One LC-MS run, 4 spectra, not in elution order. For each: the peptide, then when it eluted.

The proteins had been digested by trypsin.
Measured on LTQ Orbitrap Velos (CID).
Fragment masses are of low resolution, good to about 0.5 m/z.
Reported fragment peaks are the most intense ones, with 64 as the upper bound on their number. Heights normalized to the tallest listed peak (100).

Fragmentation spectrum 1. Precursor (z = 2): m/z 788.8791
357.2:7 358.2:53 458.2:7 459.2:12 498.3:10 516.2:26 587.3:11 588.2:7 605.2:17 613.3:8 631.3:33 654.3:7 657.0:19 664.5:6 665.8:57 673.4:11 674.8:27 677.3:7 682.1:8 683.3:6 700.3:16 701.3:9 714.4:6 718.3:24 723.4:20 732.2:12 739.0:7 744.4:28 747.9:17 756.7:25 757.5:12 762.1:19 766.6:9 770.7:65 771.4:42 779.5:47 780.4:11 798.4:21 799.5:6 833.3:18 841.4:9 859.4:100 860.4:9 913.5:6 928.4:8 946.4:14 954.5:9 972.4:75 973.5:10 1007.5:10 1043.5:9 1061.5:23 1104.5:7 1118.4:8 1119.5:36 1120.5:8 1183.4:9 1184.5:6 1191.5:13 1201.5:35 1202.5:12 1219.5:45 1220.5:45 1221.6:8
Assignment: IDQTM(ox)IDLDGTPNK (firm)
Ions assigned:
357.2 7 b3
358.2 53 y3
458.2 7 b4
459.2 12 y4
498.3 10 y5-H2O
516.2 26 y5
587.3 11 n/a
588.2 7 n/a
605.2 17 b5
613.3 8 y6-H2O
631.3 33 y6
654.3 7 n/a
657.0 19 n/a
664.5 6 n/a
665.8 57 n/a
673.4 11 n/a
674.8 27 y12++
677.3 7 n/a
682.1 8 n/a
683.3 6 n/a
700.3 16 b6-H2O
701.3 9 n/a
714.4 6 n/a
718.3 24 b6
723.4 20 n/a
732.2 12 y13++
739.0 7 n/a
744.4 28 y7
747.9 17 n/a
756.7 25 n/a
757.5 12 n/a
762.1 19 n/a
766.6 9 n/a
770.7 65 n/a
771.4 42 n/a
779.5 47 parent-H2O++
780.4 11 n/a
798.4 21 n/a
799.5 6 n/a
833.3 18 b7
841.4 9 y8-H2O
859.4 100 y8
860.4 9 y8 isotope
913.5 6 n/a
928.4 8 b8-H2O
946.4 14 b8
954.5 9 n/a
972.4 75 y9
973.5 10 y9 isotope
1007.5 10 n/a
1043.5 9 b9-H2O
1061.5 23 b9
1104.5 7 n/a
1118.4 8 b10
1119.5 36 y10
1120.5 8 y10 isotope
1183.4 9 n/a
1184.5 6 n/a
1191.5 13 a11
1201.5 35 b11-H2O
1202.5 12 n/a
1219.5 45 b11
1220.5 45 y11
1221.6 8 y11 isotope
Recorded at 43.0 min

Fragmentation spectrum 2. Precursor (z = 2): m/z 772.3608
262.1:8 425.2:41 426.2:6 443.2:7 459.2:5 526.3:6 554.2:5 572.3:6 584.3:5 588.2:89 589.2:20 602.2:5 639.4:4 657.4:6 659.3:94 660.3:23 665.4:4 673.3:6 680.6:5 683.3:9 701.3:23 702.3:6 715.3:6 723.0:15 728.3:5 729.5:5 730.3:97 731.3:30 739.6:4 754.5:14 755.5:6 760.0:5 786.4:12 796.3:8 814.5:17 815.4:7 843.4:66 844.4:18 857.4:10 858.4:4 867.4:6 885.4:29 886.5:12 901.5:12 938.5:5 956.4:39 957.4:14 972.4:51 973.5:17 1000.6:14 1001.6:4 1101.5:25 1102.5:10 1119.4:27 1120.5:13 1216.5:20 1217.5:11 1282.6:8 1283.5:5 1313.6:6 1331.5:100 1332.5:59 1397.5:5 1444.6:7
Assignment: VLDDEELAAYYDK (firm)
Ions assigned:
262.1 8 y2
425.2 41 y3
426.2 6 n/a
443.2 7 b4
459.2 5 n/a
526.3 6 n/a
554.2 5 b5-H2O
572.3 6 b5
584.3 5 n/a
588.2 89 y4
589.2 20 y4 isotope
602.2 5 n/a
639.4 4 n/a
657.4 6 y11-H2O++
659.3 94 y5
660.3 23 y5 isotope
665.4 4 n/a
673.3 6 a6
680.6 5 n/a
683.3 9 b6-H2O
701.3 23 b6
702.3 6 b6 isotope
715.3 6 n/a
723.0 15 y12++
728.3 5 n/a
729.5 5 n/a
730.3 97 y6
731.3 30 y6 isotope
739.6 4 n/a
754.5 14 n/a
755.5 6 n/a
760.0 5 n/a
786.4 12 n/a
796.3 8 b7-H2O
814.5 17 b7
815.4 7 b7 isotope
843.4 66 y7
844.4 18 y7 isotope
857.4 10 a8
858.4 4 n/a
867.4 6 b8-H2O
885.4 29 b8
886.5 12 b8 isotope
901.5 12 n/a
938.5 5 b9-H2O
956.4 39 b9
957.4 14 b9 isotope
972.4 51 y8
973.5 17 y8 isotope
1000.6 14 n/a
1001.6 4 n/a
1101.5 25 y9
1102.5 10 y9 isotope
1119.4 27 b10
1120.5 13 b10 isotope
1216.5 20 y10
1217.5 11 y10 isotope
1282.6 8 b11
1283.5 5 b11 isotope
1313.6 6 y11-H2O
1331.5 100 y11
1332.5 59 y11 isotope
1397.5 5 b12
1444.6 7 y12
Recorded at 56.3 min

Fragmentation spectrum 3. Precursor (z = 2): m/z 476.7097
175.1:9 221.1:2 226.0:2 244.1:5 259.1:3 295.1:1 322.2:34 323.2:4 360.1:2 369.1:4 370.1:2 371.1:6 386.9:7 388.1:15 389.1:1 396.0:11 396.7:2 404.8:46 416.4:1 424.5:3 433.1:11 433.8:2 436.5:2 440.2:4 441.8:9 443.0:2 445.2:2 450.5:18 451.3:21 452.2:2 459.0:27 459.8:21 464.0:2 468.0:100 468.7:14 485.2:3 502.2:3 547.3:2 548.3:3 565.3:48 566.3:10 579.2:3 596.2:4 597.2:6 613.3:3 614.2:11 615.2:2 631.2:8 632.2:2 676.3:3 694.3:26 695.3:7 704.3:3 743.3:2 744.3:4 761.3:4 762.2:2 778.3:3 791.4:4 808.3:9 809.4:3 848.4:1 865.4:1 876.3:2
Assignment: SGNENEFR (firm)
Ions assigned:
175.1 9 y1
221.1 2 n/a
226.0 2 n/a
244.1 5 n/a
259.1 3 b3
295.1 1 n/a
322.2 34 y2
323.2 4 n/a
360.1 2 a4
369.1 4 n/a
370.1 2 n/a
371.1 6 b4-NH3
386.9 7 n/a
388.1 15 b4
389.1 1 b4 isotope
396.0 11 n/a
396.7 2 n/a
404.8 46 y6++
416.4 1 n/a
424.5 3 n/a
433.1 11 y7++ or y3-H2O
433.8 2 n/a
436.5 2 n/a
440.2 4 n/a
441.8 9 n/a
443.0 2 n/a
445.2 2 n/a
450.5 18 n/a
451.3 21 y3
452.2 2 y3 isotope
459.0 27 n/a
459.8 21 n/a
464.0 2 n/a
468.0 100 parent-H2O++
468.7 14 parent-NH3++
485.2 3 b5-NH3
502.2 3 b5
547.3 2 y4-H2O
548.3 3 y4-NH3
565.3 48 y4
566.3 10 y4 isotope
579.2 3 n/a
596.2 4 n/a
597.2 6 n/a
613.3 3 b6-H2O
614.2 11 b6-NH3
615.2 2 b6-NH3 isotope
631.2 8 b6
632.2 2 b6 isotope
676.3 3 y5-H2O
694.3 26 y5
695.3 7 y5 isotope
704.3 3 n/a
743.3 2 n/a
744.3 4 n/a
761.3 4 b7-NH3
762.2 2 b7-NH3 isotope
778.3 3 b7
791.4 4 y6-NH3
808.3 9 y6
809.4 3 y6 isotope
848.4 1 n/a
865.4 1 n/a
876.3 2 n/a
Recorded at 16.2 min

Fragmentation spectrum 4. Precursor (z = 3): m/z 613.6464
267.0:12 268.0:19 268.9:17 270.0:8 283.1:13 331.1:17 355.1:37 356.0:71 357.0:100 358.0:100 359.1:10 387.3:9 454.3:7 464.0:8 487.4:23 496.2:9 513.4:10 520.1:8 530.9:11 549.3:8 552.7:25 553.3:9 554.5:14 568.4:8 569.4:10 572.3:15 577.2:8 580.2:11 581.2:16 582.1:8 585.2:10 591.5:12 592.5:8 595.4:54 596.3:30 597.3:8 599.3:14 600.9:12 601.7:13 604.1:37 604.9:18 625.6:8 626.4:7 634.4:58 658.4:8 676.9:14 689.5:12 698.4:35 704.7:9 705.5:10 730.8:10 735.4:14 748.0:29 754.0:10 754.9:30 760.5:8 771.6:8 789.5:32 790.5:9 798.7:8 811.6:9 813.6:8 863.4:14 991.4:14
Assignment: ASSVVQYLQDNFGVSPK (firm)
Ions assigned:
267.0 12 n/a
268.0 19 n/a
268.9 17 n/a
270.0 8 n/a
283.1 13 n/a
331.1 17 y3
355.1 37 n/a
356.0 71 n/a
357.0 100 n/a
358.0 100 n/a
359.1 10 n/a
387.3 9 n/a
454.3 7 n/a
464.0 8 n/a
487.4 23 y5
496.2 9 y9++
513.4 10 n/a
520.1 8 n/a
530.9 11 n/a
549.3 8 n/a
552.7 25 n/a
553.3 9 n/a
554.5 14 n/a
568.4 8 n/a
569.4 10 n/a
572.3 15 b6
577.2 8 n/a
580.2 11 n/a
581.2 16 n/a
582.1 8 n/a
585.2 10 n/a
591.5 12 n/a
592.5 8 n/a
595.4 54 n/a
596.3 30 n/a
597.3 8 n/a
599.3 14 n/a
600.9 12 n/a
601.7 13 n/a
604.1 37 n/a
604.9 18 n/a
625.6 8 n/a
626.4 7 n/a
634.4 58 y6
658.4 8 n/a
676.9 14 b12++
689.5 12 n/a
698.4 35 y12++
704.7 9 n/a
705.5 10 b13++
730.8 10 n/a
735.4 14 b7
748.0 29 y13++
754.0 10 n/a
754.9 30 b14++
760.5 8 n/a
771.6 8 n/a
789.5 32 b15-H2O++
790.5 9 n/a
798.7 8 n/a
811.6 9 n/a
813.6 8 n/a
863.4 14 y8
991.4 14 y9
Recorded at 71.3 min